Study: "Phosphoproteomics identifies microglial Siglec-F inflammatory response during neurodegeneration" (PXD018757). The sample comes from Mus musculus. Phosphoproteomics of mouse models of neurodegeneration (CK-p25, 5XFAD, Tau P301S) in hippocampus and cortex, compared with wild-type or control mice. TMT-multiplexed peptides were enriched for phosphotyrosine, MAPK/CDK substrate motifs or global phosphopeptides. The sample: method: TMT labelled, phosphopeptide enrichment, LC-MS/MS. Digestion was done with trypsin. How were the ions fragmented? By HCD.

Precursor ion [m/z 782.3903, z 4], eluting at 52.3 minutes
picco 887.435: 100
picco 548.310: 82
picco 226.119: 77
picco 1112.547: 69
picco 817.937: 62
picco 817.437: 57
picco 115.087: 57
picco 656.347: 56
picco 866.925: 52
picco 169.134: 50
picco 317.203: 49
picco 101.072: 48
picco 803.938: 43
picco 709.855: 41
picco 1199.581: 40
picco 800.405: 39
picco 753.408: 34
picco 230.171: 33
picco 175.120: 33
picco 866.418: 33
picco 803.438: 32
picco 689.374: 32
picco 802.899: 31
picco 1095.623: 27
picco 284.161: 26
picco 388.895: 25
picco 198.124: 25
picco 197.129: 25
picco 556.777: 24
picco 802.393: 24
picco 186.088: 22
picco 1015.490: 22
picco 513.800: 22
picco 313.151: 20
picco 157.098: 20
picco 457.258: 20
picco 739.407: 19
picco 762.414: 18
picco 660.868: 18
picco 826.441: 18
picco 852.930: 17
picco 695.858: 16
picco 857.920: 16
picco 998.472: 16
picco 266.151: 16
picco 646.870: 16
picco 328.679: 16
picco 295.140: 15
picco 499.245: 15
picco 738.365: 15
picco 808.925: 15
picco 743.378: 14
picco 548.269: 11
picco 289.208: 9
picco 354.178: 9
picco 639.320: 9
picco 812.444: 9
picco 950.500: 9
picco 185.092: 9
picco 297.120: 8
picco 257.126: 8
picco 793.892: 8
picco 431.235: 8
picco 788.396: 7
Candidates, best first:
  [+229.1629]-SPSQQRLS[+79.9663]PQGQQPVSPQSGSPQQQR, probability 0.90
  [+229.1629]-SPS[+79.9663]QQRLSPQGQQPVSPQSGSPQQQR, probability 0.05
Formula: C123[13C]4H210N42[15N]O47P; Calculated mass: 3125.5206 Da; Precursor error: +3.7 ppm; Explained intensity: 83%; Protein's organism: Mus musculus; Order not shown by the fragments: P2-R6, S8-Q10, P14-V15, P22-Q23
What each peak is for the first candidate:
- immonium Q, 101.072
- int(PS-CO), 157.098
- int(PV-CO), 169.134
- y1, 175.120
- int(PS), 185.092
- int(QG), 186.088
- int(PV), 197.129
- int(PQ-CO), 198.124
- int(PQ), 226.119
- whole tag, 230.171
- int(QQ), 257.126
- int(PVS-H2O), 266.151
- int(PVS), 284.161
- a1, 289.208
- int(PSQ-H2O), 295.140
- int(PSQ), 313.151
- b1, 317.203
- y5++, 328.679
- int(QQP), 354.178
- y3, 431.235
- b6++, 457.258
- y9-H2O++, 499.245
- b7++, 513.800
- y10-NH3++, 548.269
- b8-H3PO4++, 548.310
- y10++, 556.777
- y5-NH3, 639.320
- y5, 656.347
- b10-H3PO4++, 660.868
- b11-H3PO4++, 689.374
- b10++, 709.855
- b11++, 738.365
- y6, 743.378
- b12-H3PO4++, 753.408
- y7, 800.405
- b12++, 802.393
- b12++ isotope, 802.899
- b13-H3PO4++, 817.437
- b13-H3PO4++ isotope, 817.937
- b13-NH3++, 857.920
- b13++, 866.418
- b13++ isotope, 866.925
- y8, 887.435
- y9-NH3, 998.472
- y9, 1015.490
- b8-H3PO4, 1095.623
- y10, 1112.547
- y11, 1199.581